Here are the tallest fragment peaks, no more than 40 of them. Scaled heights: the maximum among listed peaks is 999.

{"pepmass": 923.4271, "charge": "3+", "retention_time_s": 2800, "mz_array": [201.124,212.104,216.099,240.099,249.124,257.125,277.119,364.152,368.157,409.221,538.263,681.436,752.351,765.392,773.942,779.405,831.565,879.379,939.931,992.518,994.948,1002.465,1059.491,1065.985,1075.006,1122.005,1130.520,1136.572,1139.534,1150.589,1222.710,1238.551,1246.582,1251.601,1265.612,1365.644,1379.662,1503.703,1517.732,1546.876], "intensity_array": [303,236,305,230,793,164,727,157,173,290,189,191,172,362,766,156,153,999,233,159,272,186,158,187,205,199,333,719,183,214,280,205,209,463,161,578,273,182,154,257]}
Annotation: y3 +SFR (409.221); y4 +E (538.263); y6 +NL (765.392); y8 +NI (992.518); y10 +GS (1136.572); y18++ (1075.006); y21++ +SQQ (1246.582); b2 +FE (277.119); b3 +S (364.152); y18-H2O++ (1065.985); y19-NH3++ (1130.520); a2 (249.124)
Proposed sequence: FESQQQQNNFH[+15.9949]NNGSNINLESFR
Conf.: outside chance

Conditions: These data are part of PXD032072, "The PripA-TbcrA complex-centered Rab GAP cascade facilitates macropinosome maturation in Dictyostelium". The sample derives from Dictyostelium discoideum. Proteins were cut into peptides with trypsin. Measured on Q Exactive (HCD).